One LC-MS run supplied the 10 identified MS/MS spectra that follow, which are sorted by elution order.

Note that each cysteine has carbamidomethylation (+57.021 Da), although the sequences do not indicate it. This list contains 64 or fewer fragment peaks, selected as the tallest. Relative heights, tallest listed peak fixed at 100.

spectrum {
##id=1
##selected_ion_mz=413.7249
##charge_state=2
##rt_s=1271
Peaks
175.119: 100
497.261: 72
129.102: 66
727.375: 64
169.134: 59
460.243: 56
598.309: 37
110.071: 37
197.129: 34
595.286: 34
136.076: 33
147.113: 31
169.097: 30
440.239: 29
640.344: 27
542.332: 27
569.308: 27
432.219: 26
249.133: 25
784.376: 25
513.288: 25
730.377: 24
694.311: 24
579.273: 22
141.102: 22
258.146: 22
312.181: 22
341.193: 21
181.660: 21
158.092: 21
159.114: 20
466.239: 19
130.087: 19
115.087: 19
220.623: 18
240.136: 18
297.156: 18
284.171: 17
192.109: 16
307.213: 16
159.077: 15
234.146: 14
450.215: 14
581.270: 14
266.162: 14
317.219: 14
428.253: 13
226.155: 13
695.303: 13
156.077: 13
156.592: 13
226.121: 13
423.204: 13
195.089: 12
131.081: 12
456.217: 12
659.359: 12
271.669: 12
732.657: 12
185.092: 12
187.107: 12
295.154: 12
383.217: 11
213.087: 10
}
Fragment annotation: Imm-H (110.071), y1-H2O (129.102), y1-NH3 (130.087), y1 (147.113), a2 (159.114), b2-H2O (169.097), b2 (187.107), b3-H2O (240.136), b3 (258.146), y2-H2O (266.162), y2 (284.171), y3 (341.193), y4 (456.217), y5 (569.308), y6 (640.344), y7 (727.375)
Candidates, best first:
  VSALDGHK: 0.99
Molecular formula: C35H59N11O12
Backbone bonds with an ion: 7 of 7
Taxon: Mycobacterium tuberculosis
Further peaks fit a co-eluting peptide: KPVMGETGGAHR (3+, m/z 413.88): y1 (175.119), b2 (226.155), y2 (312.181), y3 (383.217), y4 (440.239), y5 (497.261), b5 (513.288), y6 (598.309), y8 (784.376)

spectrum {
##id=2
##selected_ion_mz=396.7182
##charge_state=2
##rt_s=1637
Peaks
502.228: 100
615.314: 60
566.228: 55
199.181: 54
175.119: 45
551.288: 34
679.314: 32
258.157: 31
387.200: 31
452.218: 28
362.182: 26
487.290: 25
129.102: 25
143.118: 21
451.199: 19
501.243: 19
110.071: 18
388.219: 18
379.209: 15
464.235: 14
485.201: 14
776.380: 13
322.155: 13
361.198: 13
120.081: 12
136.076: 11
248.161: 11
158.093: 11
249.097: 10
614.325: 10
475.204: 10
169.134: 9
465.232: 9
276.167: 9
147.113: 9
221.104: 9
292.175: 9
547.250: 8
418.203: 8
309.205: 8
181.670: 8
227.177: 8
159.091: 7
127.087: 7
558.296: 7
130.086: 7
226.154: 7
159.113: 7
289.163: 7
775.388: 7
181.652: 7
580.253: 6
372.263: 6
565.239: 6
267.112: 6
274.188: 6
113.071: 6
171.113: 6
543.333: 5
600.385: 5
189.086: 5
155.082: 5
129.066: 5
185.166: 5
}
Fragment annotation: b2 (129.066), y1-H2O (129.102), y1-NH3 (130.086), y1 (147.113), y2 (248.161), y7++ (361.198), y4-CH4SO (388.219), y4 (452.218), y5-CH4SO (487.290), y5 (551.288)
Candidates, best first:
  AGIVGM(ox)TK: 0.90
Molecular formula: C33H61N9O11S
Backbone bonds with an ion: 6 of 7
Taxon: Mycobacterium tuberculosis

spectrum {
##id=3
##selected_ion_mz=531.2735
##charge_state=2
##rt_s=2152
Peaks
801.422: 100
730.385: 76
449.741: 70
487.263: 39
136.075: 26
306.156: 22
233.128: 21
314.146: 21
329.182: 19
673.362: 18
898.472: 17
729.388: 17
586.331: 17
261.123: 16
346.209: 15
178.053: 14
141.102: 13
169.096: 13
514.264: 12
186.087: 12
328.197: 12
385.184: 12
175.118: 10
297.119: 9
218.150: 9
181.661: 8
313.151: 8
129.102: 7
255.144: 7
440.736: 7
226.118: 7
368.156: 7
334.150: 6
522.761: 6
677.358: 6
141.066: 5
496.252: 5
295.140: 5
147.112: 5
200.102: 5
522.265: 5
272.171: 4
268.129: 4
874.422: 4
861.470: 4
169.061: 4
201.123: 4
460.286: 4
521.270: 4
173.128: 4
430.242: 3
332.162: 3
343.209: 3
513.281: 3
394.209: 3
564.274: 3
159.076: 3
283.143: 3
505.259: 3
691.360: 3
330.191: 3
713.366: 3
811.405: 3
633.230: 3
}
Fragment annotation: Imm-Y (136.075), internal SA-H2O (141.066), internal PA-CO (141.102), internal SA (159.076), internal PA (169.096), y1 (175.118), internal PAG (226.118), a2 (233.128), y2-NH3 (255.144), b2 (261.123), y2 (272.171), internal PAGS (313.151), b3-H2O (314.146), b3 (332.162), y3 (343.209), y4 (430.242), y10-H2O++ (440.736), y10++ (449.741), y5 (487.263), prec-H2O++ (522.265), prec-NH3++ (522.761), y6 (586.331), y7 (673.362), y8 (730.385), y9 (801.422), y10 (898.472)
Candidates, best first:
  YPAGSVGSAPR: 0.99
Molecular formula: C46H72N14O15
Backbone bonds with an ion: 10 of 10
Taxon: Mycobacterium tuberculosis

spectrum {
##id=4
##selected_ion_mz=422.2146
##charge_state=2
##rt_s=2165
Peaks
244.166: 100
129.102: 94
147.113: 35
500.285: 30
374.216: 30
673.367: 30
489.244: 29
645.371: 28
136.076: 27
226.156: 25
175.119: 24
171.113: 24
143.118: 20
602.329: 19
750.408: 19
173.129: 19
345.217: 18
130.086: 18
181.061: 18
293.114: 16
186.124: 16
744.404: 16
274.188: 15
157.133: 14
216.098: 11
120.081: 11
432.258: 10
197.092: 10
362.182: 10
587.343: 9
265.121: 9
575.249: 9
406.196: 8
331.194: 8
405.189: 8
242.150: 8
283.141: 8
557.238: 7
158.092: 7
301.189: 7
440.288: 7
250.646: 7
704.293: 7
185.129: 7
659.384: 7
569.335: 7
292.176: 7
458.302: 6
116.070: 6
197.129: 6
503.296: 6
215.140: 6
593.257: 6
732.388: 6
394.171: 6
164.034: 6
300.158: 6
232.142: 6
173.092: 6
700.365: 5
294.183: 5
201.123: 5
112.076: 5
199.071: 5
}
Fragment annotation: a1 (116.070), y1-NH3 (158.092), y1 (175.119), b2-H2O (197.092), y4++ (250.646), y2 (274.188), y4 (500.285), y6 (700.365)
Candidates, best first:
  (ac)-TAEPEVR: 0.90
Molecular formula: C35H58N10O14
Backbone bonds with an ion: 4 of 6
Taxon: Mycobacterium tuberculosis
Further peaks fit a co-eluting peptide: VAALDAAGR (2+, m/z 422.24): b2 (171.113), y2 (232.142), b3 (242.150), y4 (374.216), y5 (489.244), y6 (602.329), y7 (673.367), y8 (744.404)

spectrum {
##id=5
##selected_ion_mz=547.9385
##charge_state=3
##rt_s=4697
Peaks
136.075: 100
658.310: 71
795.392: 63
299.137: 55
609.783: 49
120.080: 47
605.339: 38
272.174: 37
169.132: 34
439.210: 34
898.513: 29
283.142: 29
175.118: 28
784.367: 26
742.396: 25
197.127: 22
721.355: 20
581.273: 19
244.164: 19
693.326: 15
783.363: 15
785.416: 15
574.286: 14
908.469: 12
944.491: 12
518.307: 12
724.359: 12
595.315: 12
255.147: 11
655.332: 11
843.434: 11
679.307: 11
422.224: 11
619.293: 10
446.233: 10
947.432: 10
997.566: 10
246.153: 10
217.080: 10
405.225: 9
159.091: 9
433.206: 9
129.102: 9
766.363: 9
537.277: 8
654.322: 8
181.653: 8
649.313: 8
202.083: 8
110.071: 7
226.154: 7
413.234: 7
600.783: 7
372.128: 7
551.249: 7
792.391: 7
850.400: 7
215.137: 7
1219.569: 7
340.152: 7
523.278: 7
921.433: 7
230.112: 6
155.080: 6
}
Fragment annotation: Imm-H (110.071), Imm-F (120.080), y1 (175.118), y2 (246.153), b6++ (340.152), y4 (446.233), b5 (551.249), y5 (574.286), b6 (679.307), y6 (721.355), b7 (792.391), y7 (850.400), b8 (921.433)
Candidates, best first:
  NAHVEQLEFQAEAR: 0.99
Molecular formula: C70H108N22O24
Backbone bonds with an ion: 8 of 13
Taxon: Mycobacterium tuberculosis
Further peaks fit a co-eluting peptide: YYPGGCTTHSIVMR (3+, m/z 547.92): y3 (405.225), y4 (518.307), y5 (605.339), y6 (742.396), y8 (944.491)

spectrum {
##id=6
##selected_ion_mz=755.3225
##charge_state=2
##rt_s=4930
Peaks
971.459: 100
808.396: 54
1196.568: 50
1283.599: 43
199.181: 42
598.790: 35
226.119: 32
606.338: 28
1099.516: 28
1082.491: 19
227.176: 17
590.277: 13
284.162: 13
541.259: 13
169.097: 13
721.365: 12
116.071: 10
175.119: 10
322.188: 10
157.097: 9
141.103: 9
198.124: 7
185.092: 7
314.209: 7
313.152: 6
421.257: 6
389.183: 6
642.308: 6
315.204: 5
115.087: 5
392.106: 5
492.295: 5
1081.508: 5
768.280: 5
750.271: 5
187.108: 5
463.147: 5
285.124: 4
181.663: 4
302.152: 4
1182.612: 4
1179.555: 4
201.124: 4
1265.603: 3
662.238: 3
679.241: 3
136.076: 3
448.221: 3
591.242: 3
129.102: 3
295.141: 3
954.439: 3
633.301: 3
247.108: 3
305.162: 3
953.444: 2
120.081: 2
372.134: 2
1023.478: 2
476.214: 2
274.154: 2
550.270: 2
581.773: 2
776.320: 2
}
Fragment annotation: y1 (116.071), Imm-F (120.081), y2-H2O (169.097), y2 (187.108), y3 (284.162), b3 (392.106), b4 (463.147), b7-H2O (750.271), b7 (768.280)
Candidates, best first:
  CCAAASFIDTEPAP: 0.90
Molecular formula: C63H96N16O23S2
Backbone bonds with an ion: 6 of 13
Taxon: Mycobacterium tuberculosis
Further peaks fit a co-eluting peptide: LISPQYSDNAVFR (2+, m/z 755.39): y1 (175.119), b2 (227.176), b3 (314.209), y2 (322.188), y3 (421.257), y4 (492.295), y5 (606.338), y6 (721.365), y7 (808.396), y8 (971.459), y9 (1099.516), y10 (1196.568), y11 (1283.599)

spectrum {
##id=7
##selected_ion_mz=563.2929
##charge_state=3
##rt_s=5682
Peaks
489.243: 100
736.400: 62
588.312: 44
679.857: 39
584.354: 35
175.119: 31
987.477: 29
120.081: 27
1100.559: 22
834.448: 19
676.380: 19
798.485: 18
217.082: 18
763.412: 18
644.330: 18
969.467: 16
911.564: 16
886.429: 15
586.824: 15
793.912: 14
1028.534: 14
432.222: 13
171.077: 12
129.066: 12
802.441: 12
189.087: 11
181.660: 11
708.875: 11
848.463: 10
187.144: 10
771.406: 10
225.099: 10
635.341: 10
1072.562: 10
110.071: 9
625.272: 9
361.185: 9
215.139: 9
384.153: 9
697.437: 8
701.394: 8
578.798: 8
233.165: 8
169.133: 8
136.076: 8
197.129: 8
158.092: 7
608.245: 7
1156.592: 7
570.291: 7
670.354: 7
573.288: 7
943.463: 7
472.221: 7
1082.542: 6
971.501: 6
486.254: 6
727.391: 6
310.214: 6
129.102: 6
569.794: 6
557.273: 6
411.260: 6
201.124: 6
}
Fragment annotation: internal GA (129.066), y1-NH3 (158.092), y1 (175.119), internal TL-CO (187.144), a2 (189.087), internal TL-H2O (197.129), internal TL (215.139), b2 (217.082), y3 (361.185), y4 (432.222), y5-NH3 (472.221), y5 (489.243), y11++ (586.824), y6 (588.312), y12-H2O++ (635.341), y12++ (644.330), y13++ (679.857), y7 (701.394), y14-H2O++ (727.391), y14++ (736.400), b7 (771.406), y15++ (793.912), y8 (802.441), b8 (886.429), b9-H2O (969.467), b9 (987.477), a10 (1072.562), b10-H2O (1082.542), b10 (1100.559)
Candidates, best first:
  TDLADRVDTLVGAGER: 0.99
Molecular formula: C69H118N22O27
Backbone bonds with an ion: 13 of 15
Taxon: Mycobacterium tuberculosis
Further peaks fit a co-eluting peptide: SHPGGGDQVFIQGHASPGIYAR (4+, m/z 563.53): b2 (225.099), b7 (608.245), y6 (676.380), y7 (763.412), y8 (834.448), y10 (1028.534), y11 (1156.592)

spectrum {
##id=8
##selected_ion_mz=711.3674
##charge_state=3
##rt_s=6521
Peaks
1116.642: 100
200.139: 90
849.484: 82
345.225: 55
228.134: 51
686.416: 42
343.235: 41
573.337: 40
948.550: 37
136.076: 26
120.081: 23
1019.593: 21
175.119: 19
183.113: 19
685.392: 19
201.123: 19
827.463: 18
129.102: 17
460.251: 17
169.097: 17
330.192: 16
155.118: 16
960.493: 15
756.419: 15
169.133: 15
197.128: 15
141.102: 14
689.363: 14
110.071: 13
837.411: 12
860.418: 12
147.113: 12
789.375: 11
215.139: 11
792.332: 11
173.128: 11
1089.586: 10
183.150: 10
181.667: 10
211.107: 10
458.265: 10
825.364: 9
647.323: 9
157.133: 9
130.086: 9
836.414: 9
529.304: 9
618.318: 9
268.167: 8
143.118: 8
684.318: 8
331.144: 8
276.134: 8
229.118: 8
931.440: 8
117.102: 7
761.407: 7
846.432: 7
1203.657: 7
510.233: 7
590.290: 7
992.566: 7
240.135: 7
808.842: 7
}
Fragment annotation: y1-H2O (129.102), y1-NH3 (130.086), Imm-Y (136.076), y1 (147.113), b5 (590.290), b7 (789.375), y17++ (836.414), b8 (860.418), b9 (931.440), y10 (960.493)
Candidates, best first:
  YPLSEAQAALQSLDDGGVLGK: 0.90
Molecular formula: C93H150N24O33
Backbone bonds with an ion: 7 of 20
Taxon: Mycobacterium tuberculosis

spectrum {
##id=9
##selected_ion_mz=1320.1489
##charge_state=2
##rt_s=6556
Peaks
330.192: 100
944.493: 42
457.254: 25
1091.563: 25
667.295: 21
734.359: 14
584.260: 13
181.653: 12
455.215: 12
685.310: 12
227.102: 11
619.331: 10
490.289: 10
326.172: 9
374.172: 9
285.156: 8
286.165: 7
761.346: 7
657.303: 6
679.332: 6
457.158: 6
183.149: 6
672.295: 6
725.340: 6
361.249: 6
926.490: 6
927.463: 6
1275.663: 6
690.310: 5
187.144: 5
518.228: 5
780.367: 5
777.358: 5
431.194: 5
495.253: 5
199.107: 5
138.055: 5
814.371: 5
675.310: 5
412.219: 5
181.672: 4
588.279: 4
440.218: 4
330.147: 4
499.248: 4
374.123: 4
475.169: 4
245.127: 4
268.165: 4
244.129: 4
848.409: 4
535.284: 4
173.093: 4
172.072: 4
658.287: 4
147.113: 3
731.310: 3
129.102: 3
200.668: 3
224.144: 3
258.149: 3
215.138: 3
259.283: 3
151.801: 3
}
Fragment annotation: y1-H2O (129.102), y1 (147.113), b2 (173.093), internal TAA (244.129), b3-H2O (268.165), internal LGN (285.156), internal PID (326.172), y3 (361.249), internal PEF (374.172), internal PEFG (431.194), b5-NH3 (440.218), internal PIDE (455.215), internal DEET (475.169), y4 (490.289), internal PEFGS (518.228), internal PIDEE (584.260), b6 (588.279), y5 (619.331), b7-H2O (657.303), b7-NH3 (658.287), b7 (675.310), y6 (734.359), y8-H2O (926.490), y8-NH3 (927.463), y8 (944.493), y9 (1091.563)
Candidates, best first:
  ATLGNMSPEFGSTAAIFPIDEETIK: 0.90
Molecular formula: C117H183N27O40S
Backbone bonds with an ion: 10 of 24
Taxon: Mycobacterium tuberculosis

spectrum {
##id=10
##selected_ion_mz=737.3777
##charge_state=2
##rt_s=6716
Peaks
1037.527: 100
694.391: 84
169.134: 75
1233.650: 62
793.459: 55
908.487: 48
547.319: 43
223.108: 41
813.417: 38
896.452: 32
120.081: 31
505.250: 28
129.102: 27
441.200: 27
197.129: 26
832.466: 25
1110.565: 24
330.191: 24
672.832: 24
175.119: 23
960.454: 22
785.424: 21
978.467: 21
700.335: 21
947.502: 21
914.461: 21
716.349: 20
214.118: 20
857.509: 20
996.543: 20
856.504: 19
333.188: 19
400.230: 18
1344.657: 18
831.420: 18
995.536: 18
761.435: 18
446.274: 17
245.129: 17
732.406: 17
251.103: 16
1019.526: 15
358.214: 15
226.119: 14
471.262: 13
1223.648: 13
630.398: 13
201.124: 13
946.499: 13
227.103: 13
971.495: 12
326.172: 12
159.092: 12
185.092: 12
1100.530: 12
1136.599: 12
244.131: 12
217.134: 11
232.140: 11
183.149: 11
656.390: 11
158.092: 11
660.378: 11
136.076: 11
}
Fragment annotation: Imm-Y (136.076), y1-NH3 (158.092), y1 (175.119), a2 (223.108), y2 (232.140), b2 (251.103), y6 (630.398), y7 (761.435), y8 (832.466), y9 (995.536), y9 isotope (996.543), y10 (1110.565), y11 (1223.648)
Candidates, best first:
  SYIDYAMSVIVGR: 0.90
Molecular formula: C66H104N16O20S
Backbone bonds with an ion: 8 of 12
Taxon: Mycobacterium tuberculosis

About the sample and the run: Source organism: Mycobacterium tuberculosis H37Rv. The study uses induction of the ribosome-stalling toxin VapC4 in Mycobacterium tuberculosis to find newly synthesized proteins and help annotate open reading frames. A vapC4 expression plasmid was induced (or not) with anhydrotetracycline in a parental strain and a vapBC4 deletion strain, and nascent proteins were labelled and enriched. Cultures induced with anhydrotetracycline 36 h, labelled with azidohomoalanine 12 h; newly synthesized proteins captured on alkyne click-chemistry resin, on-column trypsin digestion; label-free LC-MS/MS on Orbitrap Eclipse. enzyme=trypsin. The instrument used was Orbitrap Eclipse.